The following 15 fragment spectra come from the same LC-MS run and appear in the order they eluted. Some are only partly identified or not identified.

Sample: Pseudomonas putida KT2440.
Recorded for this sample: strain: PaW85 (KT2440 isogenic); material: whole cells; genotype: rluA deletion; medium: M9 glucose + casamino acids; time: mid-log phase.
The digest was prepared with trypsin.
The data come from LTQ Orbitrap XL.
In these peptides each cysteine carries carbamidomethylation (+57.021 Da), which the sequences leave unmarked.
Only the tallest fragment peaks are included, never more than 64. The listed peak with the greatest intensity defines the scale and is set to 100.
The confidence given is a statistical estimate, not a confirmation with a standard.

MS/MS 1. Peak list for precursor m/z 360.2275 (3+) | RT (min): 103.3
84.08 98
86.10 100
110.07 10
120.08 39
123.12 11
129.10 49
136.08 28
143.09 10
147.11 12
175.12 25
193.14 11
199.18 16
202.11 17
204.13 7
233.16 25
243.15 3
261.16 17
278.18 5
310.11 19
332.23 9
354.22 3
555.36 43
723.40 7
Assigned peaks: 84.08 K-NH3 immonium; 86.10 L/I immonium; 129.10 y1-H2O; 136.08 Y immonium; 147.11 y1; 204.13 y2; 332.23 y3; 354.22 prec-NH3^3; 723.40 y6
Suggested sequence: KLLDYLKGK selected as M+1 (prob. 85%)
From protein: Small ribosomal subunit protein uS15 (rpsO, Q88DV9)
Protein positions: 65-73
Species: Pseudomonas putida

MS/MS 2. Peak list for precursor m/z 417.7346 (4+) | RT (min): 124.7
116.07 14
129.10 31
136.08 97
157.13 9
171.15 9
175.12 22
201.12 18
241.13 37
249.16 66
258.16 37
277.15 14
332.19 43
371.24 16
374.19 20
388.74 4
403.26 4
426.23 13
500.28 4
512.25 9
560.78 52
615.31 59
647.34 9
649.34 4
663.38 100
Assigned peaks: 129.10 y1-H2O; 136.08 Y immonium; 241.13 b2-NH3; 249.16 int(LY-CO); 258.16 b2; 277.15 int(LY); 332.19 y5^2; 371.24 b3; 388.74 y6^2; 403.26 y3; 500.28 b4; 615.31 b5; 663.38 y5
Suggested sequence: TRLEDLYLPYKQK selected as M+1 (prob. 99%)
From protein: Transcriptional accessory protein (yhgF, Q88R88)
Protein positions: 183-195
Species: Pseudomonas putida

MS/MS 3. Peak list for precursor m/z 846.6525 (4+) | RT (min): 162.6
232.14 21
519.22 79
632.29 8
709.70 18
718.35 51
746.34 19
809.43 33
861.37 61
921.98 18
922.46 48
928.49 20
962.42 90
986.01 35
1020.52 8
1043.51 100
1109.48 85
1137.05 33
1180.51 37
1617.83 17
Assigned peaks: 232.14 y2; 519.22 y5; 632.29 y6; 718.35 b6; 746.34 y7; 809.43 b15^2; 861.37 y8; 921.98 b18^2; 928.49 b8; 962.42 y9; 986.01 b19^2; 1043.51 b9; 1109.48 y10; 1137.05 b22^2; 1180.51 y11; 1617.83 b15
Suggested sequence: FRGEVEPIDPVAGHIPGAQCAAFTDNLGDDGR selected as M+2 (prob. 90%)
From protein: 3-mercaptopyruvate sulfurtransferase (sseA, Q88CR2)
Protein positions: 183-214
Species: Pseudomonas putida

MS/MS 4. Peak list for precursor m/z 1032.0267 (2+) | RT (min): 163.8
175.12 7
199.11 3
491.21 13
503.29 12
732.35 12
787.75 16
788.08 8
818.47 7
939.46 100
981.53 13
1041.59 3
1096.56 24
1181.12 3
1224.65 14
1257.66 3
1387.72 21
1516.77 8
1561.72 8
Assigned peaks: 175.12 y1; 199.11 int(PT); 491.21 int(PTYE); 818.47 y8; 939.46 y16^2; 981.53 y9; 1096.56 y10; 1224.65 y11; 1387.72 y12; 1516.77 y13
Suggested sequence: ALPTYEYKDYGSLVSLSR selected as M+1 (prob. 90%)
From protein: NADH dehydrogenase (ndh, Q88Q70)
Protein positions: 351-368
Species: Pseudomonas putida

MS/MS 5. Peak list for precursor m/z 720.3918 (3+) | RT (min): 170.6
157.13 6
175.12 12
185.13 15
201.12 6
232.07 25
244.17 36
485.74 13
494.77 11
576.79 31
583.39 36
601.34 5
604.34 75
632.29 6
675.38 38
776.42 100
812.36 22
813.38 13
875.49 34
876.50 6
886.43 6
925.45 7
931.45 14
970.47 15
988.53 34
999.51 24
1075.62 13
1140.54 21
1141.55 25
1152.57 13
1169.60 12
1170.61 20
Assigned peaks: 157.13 int(AI-CO); 175.12 y1; 185.13 int(AI); 201.12 int(IS); 485.74 b9^2; 576.79 b11-H2O^2; 604.34 y6; 675.38 y7; 776.42 y8; 875.49 y9; 970.47 b9; 1075.62 y11; 1152.57 b11-H2O; 1170.61 b11
Suggested sequence: VMTRGPQEAISLVTAGSTLAR selected as M+1 (prob. 90%)
From protein: Enoyl-CoA hydratase/isomerase family protein (PP_1845, Q88LT2)
Protein positions: 65-85
Species: Pseudomonas putida

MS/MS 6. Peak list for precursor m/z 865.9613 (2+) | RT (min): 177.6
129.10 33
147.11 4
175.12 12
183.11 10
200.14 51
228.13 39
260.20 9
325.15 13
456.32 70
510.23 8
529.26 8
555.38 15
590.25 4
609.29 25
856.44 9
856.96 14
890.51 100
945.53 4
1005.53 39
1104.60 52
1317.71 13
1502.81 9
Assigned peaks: 175.12 y1; 200.14 a2; 228.13 b2; 325.15 b3-NH3; 510.23 b5-NH3; 609.29 b6-NH3; 856.96 prec-NH3^2; 890.51 y8; 1005.53 y9; 1104.60 y10; 1317.71 y12
Suggested sequence: QVNANVVDPSFIASIR selected as M+1 (prob. 85%)
From protein: Antitoxin of the type II toxin-antitoxin MqsRA system and DNA-binding transcriptional repressor (mqsA, Q88F94)
Protein positions: 63-78
Species: Pseudomonas putida

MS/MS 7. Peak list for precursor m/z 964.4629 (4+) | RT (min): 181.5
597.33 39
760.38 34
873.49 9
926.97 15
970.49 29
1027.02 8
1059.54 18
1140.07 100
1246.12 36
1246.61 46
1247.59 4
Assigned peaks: 760.38 y21^3; 926.97 y17^2; 970.49 y18^2; 1027.02 y19^2; 1140.07 y21^2; 1246.12 y23^2
Suggested sequence: SMAANPIVFACSNPDPEISPELAHATRDDVIMATGR selected as M+1 (prob. 55%)

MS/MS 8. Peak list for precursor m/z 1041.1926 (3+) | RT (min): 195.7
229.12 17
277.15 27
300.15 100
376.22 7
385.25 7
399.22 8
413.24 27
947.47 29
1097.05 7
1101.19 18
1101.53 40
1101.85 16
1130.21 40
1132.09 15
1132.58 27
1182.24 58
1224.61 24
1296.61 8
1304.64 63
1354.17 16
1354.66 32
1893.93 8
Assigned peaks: 229.12 b2; 300.15 b3; 385.25 a4; 399.22 int(DALV); 413.24 b4; 947.47 y16^2; 1132.09 y20^2; 1224.61 y22^2; 1304.64 y23^2; 1354.17 y24^2; 1354.66 y24^2 isotope; 1893.93 y16
Suggested sequence: LDALVCNAAIANPHNQTLESLSLAQWNR selected as M+2 (prob. 85%)
From protein: Enzyme (PP_2002, Q88LD3)
Protein positions: 88-115
Species: Pseudomonas putida

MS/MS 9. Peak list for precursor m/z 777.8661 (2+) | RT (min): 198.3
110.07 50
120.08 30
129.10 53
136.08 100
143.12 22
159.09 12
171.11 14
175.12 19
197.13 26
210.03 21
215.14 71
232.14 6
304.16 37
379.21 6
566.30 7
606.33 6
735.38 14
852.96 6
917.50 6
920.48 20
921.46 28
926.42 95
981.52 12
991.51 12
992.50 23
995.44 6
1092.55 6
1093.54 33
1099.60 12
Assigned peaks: 120.08 F immonium; 159.09 W immonium; 175.12 y1; 232.14 y2; 379.21 y3; 606.33 y5; 735.38 y6; 921.46 y7; 992.50 y8; 1093.54 y9
Suggested sequence: MTTQTAWQ[+0.9840]NLFGR (prob. 85%); or MTTQTAWQN[+0.9840]LFGR (prob. 15%)
Positional isomers that this scan does not fully resolve.
Precursor mass error: -7.7 ppm
From protein: Phosphoenolpyruvate carboxykinase (ATP) (pckA, A5VX32)
Protein positions: 111-123
Species: Pseudomonas putida

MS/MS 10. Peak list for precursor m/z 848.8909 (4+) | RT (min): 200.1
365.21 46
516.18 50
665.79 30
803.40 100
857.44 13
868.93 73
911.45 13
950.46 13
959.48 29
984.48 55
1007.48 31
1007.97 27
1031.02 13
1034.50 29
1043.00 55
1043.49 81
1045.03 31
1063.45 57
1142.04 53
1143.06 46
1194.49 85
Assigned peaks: 803.40 y15^2; 868.93 y16^2; 950.46 y17^2; 1007.48 y18^2; 1043.00 y19^2; 1043.49 y19^2 isotope; 1063.45 b10; 1194.49 b11
Suggested sequence: AFEHTAAYDGMIANYMGTIDQAKETLSTEGR selected as M+1 (prob. 20%); or AFEHTAAYDGMIANYMGTIDQAKDTLSTEAR selected as M+1 (prob. 20%); or AFEHTAAYDGMIAN[+0.9840]YMGTIDQAKDTLSTEAR (prob. 20%)

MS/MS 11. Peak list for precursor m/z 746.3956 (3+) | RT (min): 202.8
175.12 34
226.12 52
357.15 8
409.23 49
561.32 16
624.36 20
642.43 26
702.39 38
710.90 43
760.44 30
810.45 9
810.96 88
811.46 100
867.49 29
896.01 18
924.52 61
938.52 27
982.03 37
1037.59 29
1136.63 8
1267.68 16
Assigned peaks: 175.12 y1; 409.23 y3; 624.36 y5; 702.39 y13-NH3^2; 710.90 y13^2; 760.44 y14^2; 810.45 y7; 810.96 y15^2; 811.46 y15^2 isotope; 896.01 y17^2; 924.52 y18^2; 938.52 y8; 982.03 y19^2
Suggested sequence: N[+0.9840]GTDGGLTVAINALQSVSKPHR selected as M+1 (prob. 85%)
From protein: Phospho-2-dehydro-3-deoxyheptonate aldolase (aroF-I, Q88KG6)
Protein positions: 200-221
Species: Pseudomonas putida

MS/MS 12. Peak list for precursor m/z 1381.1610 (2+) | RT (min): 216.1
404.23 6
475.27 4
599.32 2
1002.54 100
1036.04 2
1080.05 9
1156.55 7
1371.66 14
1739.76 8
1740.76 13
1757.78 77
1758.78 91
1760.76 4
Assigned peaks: 404.23 y3; 475.27 y4; 599.32 int(PPGYLA); 1002.54 y9; 1371.66 prec-NH3^2; 1739.76 b16-H2O; 1740.76 b16-NH3; 1757.78 b16; 1758.78 b16 isotope
Suggested sequence: EATANDGLDELREDLDPPGYLAWAK selected as M+2 (prob. 60%)

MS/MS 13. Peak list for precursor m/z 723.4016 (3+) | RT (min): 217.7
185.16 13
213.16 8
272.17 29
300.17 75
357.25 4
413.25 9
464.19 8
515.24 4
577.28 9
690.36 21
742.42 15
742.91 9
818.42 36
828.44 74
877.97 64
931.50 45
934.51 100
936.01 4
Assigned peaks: 185.16 int(LV-CO); 213.16 int(LV); 272.17 a2; 300.17 b2; 413.25 b3; 742.42 y13^2; 828.44 y15^2; 877.97 y16^2; 931.50 b17-H2O^2; 934.51 y17^2
Suggested sequence: LWLVGDLVNRGPESLETLR selected as M+1 (prob. 60%)

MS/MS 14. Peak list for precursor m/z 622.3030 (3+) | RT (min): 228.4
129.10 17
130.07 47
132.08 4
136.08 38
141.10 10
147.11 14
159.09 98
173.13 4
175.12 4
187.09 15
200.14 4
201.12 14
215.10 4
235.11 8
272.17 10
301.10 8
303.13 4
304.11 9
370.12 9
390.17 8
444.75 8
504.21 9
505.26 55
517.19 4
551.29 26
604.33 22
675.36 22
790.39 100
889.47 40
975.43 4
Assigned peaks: 129.10 y1-H2O; 147.11 y1; 159.09 W immonium; 215.10 int(VD); 272.17 a2; 304.11 int(STD); 505.26 y5; 604.33 y6; 675.36 y7; 790.39 y8; 889.47 y9; 975.43 b7
Suggested sequence: IWSTDWWVDAVGTAEK selected as M+1 (prob. 90%)
From protein: DNA helicase-related protein (PP_3691, Q88GN0)
Protein positions: 1936-1951
Species: Pseudomonas putida

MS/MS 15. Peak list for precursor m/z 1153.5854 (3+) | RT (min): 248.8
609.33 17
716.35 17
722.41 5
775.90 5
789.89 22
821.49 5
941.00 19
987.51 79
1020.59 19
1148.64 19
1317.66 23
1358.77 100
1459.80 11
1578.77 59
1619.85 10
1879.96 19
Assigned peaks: 609.33 y5; 716.35 b13^2; 722.41 y6; 789.89 b14^2; 821.49 y7; 1020.59 y9; 1148.64 y10; 1358.77 y12; 1459.80 y13; 1578.77 b14; 1619.85 y14; 1879.96 y16
Suggested sequence: LSNELMHAIHDLGFPYCTPIQAQVLGYTLR selected as M+1 (prob. 90%)
From protein: ATP-dependent RNA helicase RhlB (rhlB, Q88NB7)
Protein positions: 16-45
Species: Pseudomonas putida